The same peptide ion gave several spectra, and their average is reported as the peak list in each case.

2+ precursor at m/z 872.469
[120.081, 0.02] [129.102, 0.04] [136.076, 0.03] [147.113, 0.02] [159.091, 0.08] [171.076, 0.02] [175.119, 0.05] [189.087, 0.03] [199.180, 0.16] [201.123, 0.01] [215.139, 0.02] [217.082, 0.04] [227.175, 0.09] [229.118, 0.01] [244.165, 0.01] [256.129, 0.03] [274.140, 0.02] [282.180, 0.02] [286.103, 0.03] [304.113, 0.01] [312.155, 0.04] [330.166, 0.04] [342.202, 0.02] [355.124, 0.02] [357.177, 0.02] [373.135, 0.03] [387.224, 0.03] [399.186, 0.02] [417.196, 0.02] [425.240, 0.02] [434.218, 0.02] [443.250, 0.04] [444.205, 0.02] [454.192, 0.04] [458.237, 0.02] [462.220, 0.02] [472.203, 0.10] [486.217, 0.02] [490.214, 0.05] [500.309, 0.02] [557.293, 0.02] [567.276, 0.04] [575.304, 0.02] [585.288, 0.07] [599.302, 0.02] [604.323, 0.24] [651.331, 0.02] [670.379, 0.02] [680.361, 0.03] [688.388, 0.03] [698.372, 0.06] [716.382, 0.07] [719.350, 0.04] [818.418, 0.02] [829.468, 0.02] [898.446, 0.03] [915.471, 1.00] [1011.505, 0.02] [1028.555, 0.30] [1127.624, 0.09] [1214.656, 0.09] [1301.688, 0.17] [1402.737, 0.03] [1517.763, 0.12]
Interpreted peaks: 175.119 is y1 +R | 434.218 is y3 +C[+57.0215]V | 604.323 is y5 +GL | 719.350 is y6 +D | 818.418 is y7 +V | 915.471 is y8 +P | 458.237 is y8++ | 1028.555 is y9 +I | 1127.624 is y10 +V | 1214.656 is y11 +S | 1301.688 is y12 +S | 1402.737 is y13 +T | 1517.763 is y14 +N[+0.9840] | 227.175 is b2 +IL | 342.202 is b3 +N[+0.9840] | 443.250 is b4 +T | 716.382 is b7 +SSV | 829.468 is b8 +I | 417.196 is y3-NH3 | 898.446 is y8-NH3 | 425.240 is b4-H2O | 599.302 is b6-H2O | 698.372 is b7-H2O | 199.180 is a2 | 688.388 is a7 | 171.076 is internal TS-H2O | 189.087 is internal TS | 201.123 is internal LN[+0.9840]-CO | 217.082 is internal N[+0.9840]T | 229.118 is internal LN[+0.9840] | 256.129 is internal SSV-H2O | 274.140 is internal SSV | 286.103 is internal N[+0.9840]TS-H2O | 304.113 is internal N[+0.9840]TS | 312.155 is internal PVD | 330.166 is internal LN[+0.9840]T | 387.224 is internal SSVI
What it could be:
1) ILN[+0.9840]TSSVIPVDGLC[+57.0215]VR	99%
Formula: C75H130N20O25S; Bond coverage: 12 of 15; Protein's organism: Escherichia coli; Stretches of unproven order: G12-L13, C14-V15

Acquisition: Sample origin: Escherichia coli. Precursors were fragmented using HCD.